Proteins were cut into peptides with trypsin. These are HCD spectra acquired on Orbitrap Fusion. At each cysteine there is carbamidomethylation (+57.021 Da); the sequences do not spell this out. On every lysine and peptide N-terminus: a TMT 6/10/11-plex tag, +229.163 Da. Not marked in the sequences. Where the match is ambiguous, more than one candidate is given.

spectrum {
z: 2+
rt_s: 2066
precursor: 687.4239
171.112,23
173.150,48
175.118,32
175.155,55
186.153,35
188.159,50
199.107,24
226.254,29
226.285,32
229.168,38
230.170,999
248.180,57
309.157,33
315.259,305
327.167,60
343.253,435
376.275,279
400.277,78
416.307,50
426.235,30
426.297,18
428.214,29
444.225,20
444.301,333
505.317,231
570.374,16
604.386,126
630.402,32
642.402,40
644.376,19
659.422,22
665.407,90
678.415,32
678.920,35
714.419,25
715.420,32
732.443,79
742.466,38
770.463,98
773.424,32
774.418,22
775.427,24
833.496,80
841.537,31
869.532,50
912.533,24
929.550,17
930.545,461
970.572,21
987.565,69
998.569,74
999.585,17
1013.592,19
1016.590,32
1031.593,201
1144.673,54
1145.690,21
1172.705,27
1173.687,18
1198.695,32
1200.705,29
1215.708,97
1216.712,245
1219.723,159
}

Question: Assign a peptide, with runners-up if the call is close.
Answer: ITPTQVEK
Estimated confidence: firm, 99%
Not ruled out: none in contention

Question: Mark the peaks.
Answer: 230.170 = tag ion; 930.545 = y6+; 343.253 = b1+; 444.301 = b2+; 315.259 = a1+; 376.275 = y1+; 505.317 = y2+; 1031.593 = y7+; 604.386 = y3+; 770.463 = b5+; 833.496 = y5+; 732.443 = y4+; 998.569 = b7+; 327.167 = int PTQ; 869.532 = b6+; 416.307 = a2+; 642.402 = b4+; 742.466 = a5+; 678.920 = parent-H2O++ M+1; 309.157 = int PTQ-H2O; 715.420 = y4-NH3+; 678.415 = parent-H2O++; 841.537 = a6+; 426.235 = int PTQV; 428.214 = int TPTQ; 912.533 = y6-H2O+; 199.107 = int TP; 171.112 = int TP-CO; 970.572 = a7+

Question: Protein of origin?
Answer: DNA-directed RNA polymerase III subunit RPC1 (POLR3A, O14802), residues 1006 to 1013.

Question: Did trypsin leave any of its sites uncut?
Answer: No missed sites.